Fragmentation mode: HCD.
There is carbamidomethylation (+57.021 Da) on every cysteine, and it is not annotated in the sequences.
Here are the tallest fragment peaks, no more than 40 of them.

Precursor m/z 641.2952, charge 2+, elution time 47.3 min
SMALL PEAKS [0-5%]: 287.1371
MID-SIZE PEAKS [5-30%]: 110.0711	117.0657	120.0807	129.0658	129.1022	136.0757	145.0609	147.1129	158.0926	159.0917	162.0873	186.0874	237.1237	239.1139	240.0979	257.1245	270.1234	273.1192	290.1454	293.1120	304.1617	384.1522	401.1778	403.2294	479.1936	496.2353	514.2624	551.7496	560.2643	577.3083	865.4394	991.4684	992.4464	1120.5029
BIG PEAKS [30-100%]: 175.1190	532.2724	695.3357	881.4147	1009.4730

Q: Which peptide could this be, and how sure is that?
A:
1. SGQQWYEVER (firm, 99%)

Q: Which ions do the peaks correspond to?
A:
a2 117.0657
Imm-Y 136.0757
b2 145.0609
y1-NH3 158.0926
Imm-W 159.0917
y1 175.1190
GQ internal 186.0874
QQ internal 257.1245
b3 273.1192
y2-NH3 287.1371
YE internal 293.1120
y2 304.1617
b4-NH3 384.1522
b4 401.1778
y3 403.2294
WYE internal 479.1936
y7-H2O 2+ 496.2353
y4-H2O 514.2624
y4 532.2724
y8-H2O 2+ 560.2643
y5 695.3357
y6 881.4147
y7-H2O 991.4684
y7-NH3 992.4464
y7 1009.4730
y8-NH3 1120.5029

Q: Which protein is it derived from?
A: Copine-3 (CPNE3, O75131), residues 38 to 47.